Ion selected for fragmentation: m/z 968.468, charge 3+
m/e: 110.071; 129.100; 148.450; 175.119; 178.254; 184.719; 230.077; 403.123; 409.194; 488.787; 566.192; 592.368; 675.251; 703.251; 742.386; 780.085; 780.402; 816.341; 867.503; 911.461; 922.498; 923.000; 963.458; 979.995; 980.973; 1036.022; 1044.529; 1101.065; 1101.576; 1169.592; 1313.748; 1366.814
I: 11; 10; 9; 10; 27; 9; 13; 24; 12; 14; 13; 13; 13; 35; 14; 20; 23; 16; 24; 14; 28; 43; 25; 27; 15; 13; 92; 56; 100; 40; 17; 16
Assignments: imm. H (110.07); y1 (175.12); internal ND (230.08); b3 (403.12); b4 (566.19); a5 (675.25); b5 (703.25); b6 (816.34); y16^2+ (922.50); y16^2+ 13C (923.00); y17^2+ (980.00); y18-NH3^2+ (1036.02); y18^2+ (1044.53); y19^2+ (1101.07); y20^2+ (1169.59)
Proposed sequence: [+42.0106]-MNDYHLEDTTSELEALRLENAQLR [0.90]
PTMs: acetylation on the N-terminus
Calculated mass: 2902.3767 Da
Intensity explained: 55%
Cleavages seen: 7 of 23
Stretches of unproven order: M1-D3, T9-L23

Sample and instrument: Sample details: organism: Saccharomyces cerevisiae. Protein cleavage by trypsin. The fragmentation method was HCD.